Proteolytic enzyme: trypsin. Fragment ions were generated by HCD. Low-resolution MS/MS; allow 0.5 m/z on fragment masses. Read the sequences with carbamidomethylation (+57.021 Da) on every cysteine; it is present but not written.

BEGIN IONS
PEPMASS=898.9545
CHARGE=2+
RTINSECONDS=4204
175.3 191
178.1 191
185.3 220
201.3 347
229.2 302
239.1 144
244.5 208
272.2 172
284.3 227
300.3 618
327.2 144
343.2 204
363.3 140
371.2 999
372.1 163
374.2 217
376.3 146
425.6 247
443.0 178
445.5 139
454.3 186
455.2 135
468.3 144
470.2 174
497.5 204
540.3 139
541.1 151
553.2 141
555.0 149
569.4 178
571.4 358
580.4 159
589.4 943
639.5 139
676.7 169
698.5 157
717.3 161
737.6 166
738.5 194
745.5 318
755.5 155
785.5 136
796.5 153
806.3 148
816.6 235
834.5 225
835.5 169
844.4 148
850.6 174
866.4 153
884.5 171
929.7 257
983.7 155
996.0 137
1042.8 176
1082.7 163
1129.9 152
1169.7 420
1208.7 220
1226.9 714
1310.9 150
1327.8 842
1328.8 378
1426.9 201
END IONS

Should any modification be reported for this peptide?
Negative.

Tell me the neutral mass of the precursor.
Multiplying (m/z − 1.00728) by 2 gives a neutral mass of 1795.894 Da.

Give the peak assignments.
mz,ion
284.3,y2 +HK
454.3,y4 +LG
569.4,y5 +D
698.5,y6 +E
785.5,y7 +S
884.5,y8 +V
983.7,y9 +V
1169.7,y11 +GE
1226.9,y12 +G
1327.8,y13 +T
1426.9,y14 +V
229.2,b2 +DI
300.3,b3 +A
371.2,b4 +A
470.2,b5 +V
571.4,b6 +T
1208.7,y12-H2O
796.5,b9-H2O
201.3,a2
272.2,a3
343.2,a4
372.1,b4 iso1
1328.8,y13 iso1

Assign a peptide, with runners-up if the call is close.
DIAAVTGGEVVSEDLGHK
Certainty: confident, 99%
Alternatives: none in contention

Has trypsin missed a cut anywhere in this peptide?
No missed sites.

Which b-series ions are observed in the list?
b2, b3, b4, b5 and b6.

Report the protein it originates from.
Chaperonin GroEL (groEL, Q9RWQ9), residues 289 to 306.